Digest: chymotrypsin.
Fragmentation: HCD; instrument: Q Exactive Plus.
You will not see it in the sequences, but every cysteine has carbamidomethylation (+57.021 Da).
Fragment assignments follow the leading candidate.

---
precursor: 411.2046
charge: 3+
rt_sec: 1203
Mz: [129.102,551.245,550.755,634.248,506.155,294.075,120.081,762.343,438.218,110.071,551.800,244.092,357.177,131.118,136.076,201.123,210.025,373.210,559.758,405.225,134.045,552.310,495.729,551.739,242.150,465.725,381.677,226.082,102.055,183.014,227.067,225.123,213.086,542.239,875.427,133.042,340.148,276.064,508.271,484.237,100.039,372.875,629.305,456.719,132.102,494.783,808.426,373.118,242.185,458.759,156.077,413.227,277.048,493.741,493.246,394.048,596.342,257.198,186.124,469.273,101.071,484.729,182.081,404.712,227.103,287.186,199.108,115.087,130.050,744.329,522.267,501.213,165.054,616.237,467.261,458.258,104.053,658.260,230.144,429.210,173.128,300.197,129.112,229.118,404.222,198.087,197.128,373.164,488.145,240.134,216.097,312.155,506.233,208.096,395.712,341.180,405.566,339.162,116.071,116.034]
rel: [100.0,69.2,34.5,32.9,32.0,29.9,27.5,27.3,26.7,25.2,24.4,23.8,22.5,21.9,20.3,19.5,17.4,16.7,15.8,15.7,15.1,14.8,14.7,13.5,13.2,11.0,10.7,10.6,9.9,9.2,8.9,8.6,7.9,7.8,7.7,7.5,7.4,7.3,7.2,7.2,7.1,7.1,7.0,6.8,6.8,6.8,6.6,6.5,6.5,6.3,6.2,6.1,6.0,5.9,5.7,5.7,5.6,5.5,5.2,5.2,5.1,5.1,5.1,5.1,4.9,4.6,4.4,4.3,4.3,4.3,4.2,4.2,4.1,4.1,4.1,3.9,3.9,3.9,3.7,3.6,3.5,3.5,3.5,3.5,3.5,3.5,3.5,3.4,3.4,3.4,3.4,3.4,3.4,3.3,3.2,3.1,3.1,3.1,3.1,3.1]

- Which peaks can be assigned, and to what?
    551.245 y9-NH3^2
  550.755 y9-H2O^2
  634.248 y5
  506.155 y4
  294.075 y2
  762.343 y6
  438.218 y7^2
  357.177 b3
  559.758 y9^2
  134.045 y1
  495.729 y8^2
  242.150 b2
  381.677 y6^2
  225.123 b2-NH3
  875.427 y7
  133.042 immonium C(cam)
  340.148 b3-NH3
  276.064 y2-H2O
  373.118 int(PDC)
  469.273 int(KKPD)
  101.071 immonium Q
  744.329 y6-H2O
  501.213 int(KPDC)
  616.237 y5-H2O
  429.210 y7-H2O^2
  373.164 y6-NH3^2
  488.145 y4-H2O
  341.180 int(KPD)
  339.162 b3-H2O
  116.034 y1-H2O

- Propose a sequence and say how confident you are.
  LQDIKKPDCD 99%

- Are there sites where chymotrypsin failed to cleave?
  1 found, after L1.

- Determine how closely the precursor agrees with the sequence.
  We calculate m/z 411.2044, so the error is +0.4 ppm.

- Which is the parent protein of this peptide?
  Ferritin heavy chain (FTH1, P02794), residues 83 to 92.

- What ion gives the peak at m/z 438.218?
  m/z 438.218 = y7^2; the last 7 residues (IKKPDCD), charge 2+.